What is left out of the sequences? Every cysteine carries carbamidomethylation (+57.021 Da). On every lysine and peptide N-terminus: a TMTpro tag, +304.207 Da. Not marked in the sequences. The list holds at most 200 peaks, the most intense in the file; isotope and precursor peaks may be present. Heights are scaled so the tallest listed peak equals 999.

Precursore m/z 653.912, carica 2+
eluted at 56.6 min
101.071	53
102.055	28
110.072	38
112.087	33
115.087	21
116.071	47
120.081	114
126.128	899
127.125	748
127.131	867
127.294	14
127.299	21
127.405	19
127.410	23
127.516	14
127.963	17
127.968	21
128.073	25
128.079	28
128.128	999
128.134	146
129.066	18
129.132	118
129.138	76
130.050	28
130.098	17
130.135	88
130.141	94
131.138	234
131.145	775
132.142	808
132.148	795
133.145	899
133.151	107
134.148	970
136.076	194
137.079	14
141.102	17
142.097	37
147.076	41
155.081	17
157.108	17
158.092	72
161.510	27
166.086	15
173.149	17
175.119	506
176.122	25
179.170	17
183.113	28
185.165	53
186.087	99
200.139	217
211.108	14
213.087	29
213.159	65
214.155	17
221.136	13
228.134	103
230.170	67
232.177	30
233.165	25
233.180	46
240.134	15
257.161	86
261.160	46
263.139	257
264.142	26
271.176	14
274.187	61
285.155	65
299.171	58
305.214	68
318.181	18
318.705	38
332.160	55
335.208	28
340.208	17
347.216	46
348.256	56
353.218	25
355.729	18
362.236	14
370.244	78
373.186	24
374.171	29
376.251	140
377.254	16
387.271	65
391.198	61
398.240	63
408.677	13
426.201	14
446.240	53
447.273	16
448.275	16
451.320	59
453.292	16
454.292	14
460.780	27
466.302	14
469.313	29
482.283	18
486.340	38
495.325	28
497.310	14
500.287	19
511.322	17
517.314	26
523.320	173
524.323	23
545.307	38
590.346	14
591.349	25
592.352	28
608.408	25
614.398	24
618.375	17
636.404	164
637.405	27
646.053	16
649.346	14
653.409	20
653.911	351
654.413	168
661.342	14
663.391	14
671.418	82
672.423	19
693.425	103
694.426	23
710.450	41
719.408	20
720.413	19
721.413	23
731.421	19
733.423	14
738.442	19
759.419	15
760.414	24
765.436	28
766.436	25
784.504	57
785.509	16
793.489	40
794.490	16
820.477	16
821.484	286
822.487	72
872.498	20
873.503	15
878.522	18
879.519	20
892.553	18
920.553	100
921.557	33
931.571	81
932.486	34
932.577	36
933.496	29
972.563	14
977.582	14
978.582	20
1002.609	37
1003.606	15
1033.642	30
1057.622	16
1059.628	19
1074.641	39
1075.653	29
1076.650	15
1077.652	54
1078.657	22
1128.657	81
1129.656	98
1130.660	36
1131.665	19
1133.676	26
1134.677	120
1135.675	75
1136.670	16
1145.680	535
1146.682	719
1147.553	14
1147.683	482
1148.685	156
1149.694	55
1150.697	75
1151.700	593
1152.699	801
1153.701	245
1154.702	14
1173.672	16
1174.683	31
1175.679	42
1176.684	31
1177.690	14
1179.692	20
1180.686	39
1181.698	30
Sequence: AFLGQVLVR
Assignment confidence: 0.99
Competing matches: none in contention
Elemental formula: C55[13C]7H104N14[15N]2O14 | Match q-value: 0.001 | Source protein: DNA-3-methyladenine glycosylase (MPG, P29372) | Taxon: Homo sapiens | Observed mass: 1305.809 Da | Stretches of unproven order: none
Assignments:
101.071 → imm(Q)
112.087 → imm(R-NH3)
120.081 → imm(F)
126.128 → reporter
127.125 → reporter
127.131 → reporter
128.128 → reporter
128.134 → reporter
129.132 → reporter
129.138 → reporter
130.135 → reporter
130.141 → reporter
131.138 → reporter
131.145 → reporter
132.142 → reporter
132.148 → reporter
133.145 → reporter
133.151 → reporter
134.148 → reporter
157.108 → y1-H2O
158.092 → y1-NH3
175.119 → y1
176.122 → y1 iso1
257.161 → y2-NH3
274.187 → y2
285.155 → GQV internal
299.171 → LGQ internal
305.214 → whole tag
318.181 → FLG internal
348.256 → a1
370.244 → y3-NH3
376.251 → b1
377.254 → b1 iso1
387.271 → y3
398.240 → LGQV internal
446.240 → FLGQ internal
469.313 → y4-NH3
486.340 → y4
495.325 → a2
523.320 → b2
524.323 → b2 iso1
608.408 → a3
614.398 → y5
636.404 → b3
637.405 → b3 iso1
653.911 → prec 2+
654.413 → prec 2+ iso1
671.418 → y6
672.423 → y6 iso1
693.425 → b4
694.426 → b4 iso1
784.504 → y7
785.509 → y7 iso1
793.489 → a5
794.490 → a5 iso1
821.484 → b5
822.487 → b5 iso1
892.553 → a6
920.553 → b6
921.557 → b6 iso1
931.571 → y8
932.577 → y8 iso1
1033.642 → b7

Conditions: Biological source: Homo sapiens. Experimental condition: strain: HEK293; material: cells; fraction: 2. Proteins were subjected to digestion with trypsin. Fragmentation: HCD; instrument: Q Exactive.